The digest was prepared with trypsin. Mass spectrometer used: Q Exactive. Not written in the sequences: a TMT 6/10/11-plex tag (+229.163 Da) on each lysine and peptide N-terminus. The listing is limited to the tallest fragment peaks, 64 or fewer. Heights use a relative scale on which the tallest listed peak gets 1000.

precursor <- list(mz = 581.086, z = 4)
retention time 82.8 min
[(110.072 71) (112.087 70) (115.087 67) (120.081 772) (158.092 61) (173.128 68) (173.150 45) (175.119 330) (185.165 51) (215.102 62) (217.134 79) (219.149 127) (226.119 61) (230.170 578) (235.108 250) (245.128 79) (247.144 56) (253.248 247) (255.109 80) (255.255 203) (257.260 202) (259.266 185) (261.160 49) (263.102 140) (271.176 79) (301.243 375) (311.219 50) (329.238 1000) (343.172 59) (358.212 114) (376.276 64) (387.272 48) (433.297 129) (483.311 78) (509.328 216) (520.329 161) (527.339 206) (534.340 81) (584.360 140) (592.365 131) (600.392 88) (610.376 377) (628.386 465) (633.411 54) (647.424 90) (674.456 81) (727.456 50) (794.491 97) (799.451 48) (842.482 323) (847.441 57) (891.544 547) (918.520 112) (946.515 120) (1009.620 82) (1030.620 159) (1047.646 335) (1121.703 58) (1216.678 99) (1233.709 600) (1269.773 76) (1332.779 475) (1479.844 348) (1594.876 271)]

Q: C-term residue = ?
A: The residue is arginine (R).

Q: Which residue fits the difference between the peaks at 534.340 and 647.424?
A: Peak-to-peak difference 113.084; matches leucine or isoleucine (L/I), residue mass 113.084.

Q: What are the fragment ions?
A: 112.087 = R-NH3 immonium, 120.081 = F immonium, 158.092 = y1-NH3, 175.119 = y1, 215.102 = int(VD), 217.134 = int(PF-CO), 219.149 = int(FV-CO), 230.170 = whole tag, 235.108 = int(DF-CO), 245.128 = int(PF), 247.144 = int(FV), 261.160 = int(FL), 263.102 = int(DF), 271.176 = y2-NH3, 301.243 = a1, 329.238 = b1, 343.172 = int(ADR), 358.212 = int(PFL), 387.272 = y3, 509.328 = b3-H2O, 527.339 = b3, 534.340 = y4, 600.392 = a4, 610.376 = b4-H2O, 628.386 = b4, 647.424 = y5, 727.456 = b5, 794.491 = y6, 842.482 = b6, 891.544 = y7, 1030.620 = y8-NH3, 1047.646 = y8, 1216.678 = y10-NH3, 1233.709 = y10, 1332.779 = y11, 1479.844 = y12, 1594.876 = y13

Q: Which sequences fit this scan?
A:
1) VPTTVDFVADRPFLFVIR (firm)

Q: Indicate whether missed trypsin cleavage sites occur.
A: No missed sites.